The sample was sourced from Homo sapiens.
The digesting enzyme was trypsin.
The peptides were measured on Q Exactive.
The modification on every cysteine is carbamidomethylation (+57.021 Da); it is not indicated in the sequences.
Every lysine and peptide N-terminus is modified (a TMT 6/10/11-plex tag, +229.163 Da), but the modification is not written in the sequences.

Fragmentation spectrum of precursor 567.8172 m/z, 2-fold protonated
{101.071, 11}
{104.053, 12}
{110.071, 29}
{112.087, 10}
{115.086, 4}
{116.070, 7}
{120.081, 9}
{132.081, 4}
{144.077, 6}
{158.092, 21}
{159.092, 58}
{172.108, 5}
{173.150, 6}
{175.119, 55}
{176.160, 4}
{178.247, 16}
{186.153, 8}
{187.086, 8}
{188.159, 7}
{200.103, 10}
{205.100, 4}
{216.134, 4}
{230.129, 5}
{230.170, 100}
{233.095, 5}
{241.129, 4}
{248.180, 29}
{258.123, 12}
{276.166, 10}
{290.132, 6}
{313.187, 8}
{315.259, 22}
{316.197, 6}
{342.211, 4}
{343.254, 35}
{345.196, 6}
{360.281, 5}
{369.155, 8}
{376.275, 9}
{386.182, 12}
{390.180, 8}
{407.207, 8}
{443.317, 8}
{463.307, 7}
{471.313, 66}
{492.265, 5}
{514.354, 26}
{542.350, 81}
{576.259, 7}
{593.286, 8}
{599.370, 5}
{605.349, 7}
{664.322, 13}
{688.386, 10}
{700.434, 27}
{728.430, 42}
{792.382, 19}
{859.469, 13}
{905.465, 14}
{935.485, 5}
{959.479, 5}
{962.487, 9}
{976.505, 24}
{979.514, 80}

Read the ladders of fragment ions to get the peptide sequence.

The precursor's neutral mass is 1133.620 Da, given m/z 567.8172 and charge 2+.

y fragments, read from the C-terminus, starting with one water and one proton (19.018):
y1 175.119: +156.101 = R
y2 276.166: +101.047 = T
y3 407.207: +131.041 = M
y4 593.286: +186.079 = W
y5 664.322: +71.036 = A
y6 792.382: +128.060 = Q
Delta (MH+ - last y): 342.25 = L/I with the terminal +229.16

b-ion ladder, read starting at the N-terminus, from a single proton (1.007):
b1 343.254: +342.247 = L/I with the terminal +229.16
b2 471.313: +128.059 = Q
b3 542.350: +71.037 = A
b4 728.430: +186.080 = W
b5 859.469: +131.039 = M
Interval from the last b ion to the full peptide (MH+ less H2O): 257.15 = possibly R + T (order not shown)

The peptide assignment is LQAWMTR, for which the calculated mass is 1133.622 Da. The mass differences alone cannot distinguish L from I.

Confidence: high
Interpreted peaks: {"101.07": "Imm-Q", "104.05": "Imm-M", "112.09": "Imm-R-NH3", "158.09": "y1-NH3", "159.09": "Imm-W", "172.11": "internal-QA-CO", "175.12": "y1", "200.10": "internal-QA", "205.10": "internal-MT-CO", "230.13": "internal-AW-CO", "230.17": "tag ion", "233.10": "internal-MT", "258.12": "internal-AW", "276.17": "y2", "315.26": "a1", "343.25": "b1", "386.18": "internal-QAW", "390.18": "y3-NH3", "407.21": "y3", "443.32": "a2", "471.31": "b2", "514.35": "a3", "542.35": "b3", "576.26": "y4-NH3", "593.29": "y4", "664.32": "y5", "700.43": "a4", "728.43": "b4", "792.38": "y6", "859.47": "b5"}